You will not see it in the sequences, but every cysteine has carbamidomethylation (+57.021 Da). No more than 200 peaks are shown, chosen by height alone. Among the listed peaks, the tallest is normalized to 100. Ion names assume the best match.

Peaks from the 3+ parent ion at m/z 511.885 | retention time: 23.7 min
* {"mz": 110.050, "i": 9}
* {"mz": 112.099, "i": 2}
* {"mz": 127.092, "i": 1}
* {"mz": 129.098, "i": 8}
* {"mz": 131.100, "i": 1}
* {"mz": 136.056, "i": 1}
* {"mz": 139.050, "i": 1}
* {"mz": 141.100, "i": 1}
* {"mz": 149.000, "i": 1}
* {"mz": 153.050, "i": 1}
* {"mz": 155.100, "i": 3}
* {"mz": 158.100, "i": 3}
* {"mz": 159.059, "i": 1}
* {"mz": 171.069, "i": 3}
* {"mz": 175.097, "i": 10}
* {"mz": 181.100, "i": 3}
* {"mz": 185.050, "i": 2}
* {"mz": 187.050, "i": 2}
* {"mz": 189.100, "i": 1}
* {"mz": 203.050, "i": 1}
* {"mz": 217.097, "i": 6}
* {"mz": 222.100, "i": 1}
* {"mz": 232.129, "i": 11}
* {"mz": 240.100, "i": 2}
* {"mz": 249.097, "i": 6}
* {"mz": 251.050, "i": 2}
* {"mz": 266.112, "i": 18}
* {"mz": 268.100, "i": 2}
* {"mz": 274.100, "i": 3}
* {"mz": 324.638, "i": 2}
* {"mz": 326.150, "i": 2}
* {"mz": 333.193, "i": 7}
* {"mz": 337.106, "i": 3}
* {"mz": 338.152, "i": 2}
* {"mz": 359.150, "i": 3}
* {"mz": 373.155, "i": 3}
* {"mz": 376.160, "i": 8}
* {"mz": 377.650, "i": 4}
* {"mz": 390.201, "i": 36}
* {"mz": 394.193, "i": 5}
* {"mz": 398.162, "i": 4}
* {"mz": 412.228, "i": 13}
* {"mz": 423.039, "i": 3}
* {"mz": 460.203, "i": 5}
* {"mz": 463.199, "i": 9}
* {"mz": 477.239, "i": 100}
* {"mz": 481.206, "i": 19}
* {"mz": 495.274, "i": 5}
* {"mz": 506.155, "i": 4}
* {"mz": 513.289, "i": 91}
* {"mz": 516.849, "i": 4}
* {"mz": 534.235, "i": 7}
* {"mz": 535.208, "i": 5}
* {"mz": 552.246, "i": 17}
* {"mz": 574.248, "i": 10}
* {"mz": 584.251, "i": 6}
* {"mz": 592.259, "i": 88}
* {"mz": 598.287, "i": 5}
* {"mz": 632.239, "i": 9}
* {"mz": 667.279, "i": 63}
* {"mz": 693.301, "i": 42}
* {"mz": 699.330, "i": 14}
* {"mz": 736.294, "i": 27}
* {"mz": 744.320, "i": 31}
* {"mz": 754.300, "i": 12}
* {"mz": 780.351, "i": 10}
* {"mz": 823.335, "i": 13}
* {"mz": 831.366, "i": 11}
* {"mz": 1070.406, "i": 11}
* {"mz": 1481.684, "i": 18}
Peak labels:
  249.097 b2-NH3
  274.100 SAD internal
  333.193 y3
  338.152 y7-H2O(2+)
  377.650 b7(2+)
  390.201 y4
  463.199 b4-H2O
  477.239 y5
  481.206 b4
  534.235 b5-H2O
  552.246 b5
  574.248 y6-H2O
  592.259 y6
  667.279 b6
  693.301 y7
  736.294 b7-H2O
  754.300 b7
  780.351 y8
  823.335 b8-H2O
Proposed peptide: HQQSADSSTDSGTGR (prob. 90%)
PTMs: none
Intensity explained: 57%
Cleavages seen: 9 of 14
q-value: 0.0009
Taxon: Homo sapiens
Residues the ladder does not order: H1-S4, T13-R15

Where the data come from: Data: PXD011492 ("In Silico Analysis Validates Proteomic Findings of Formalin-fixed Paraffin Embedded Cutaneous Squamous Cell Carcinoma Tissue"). The sample under study is from Homo sapiens. Experimental condition: material: skin tissue, formalin-fixed paraffin-embedded, laser-capture microdissected; clinical group: normal skin. The peptides come from proteins digested with trypsin. Instrument for these spectra: LTQ Orbitrap.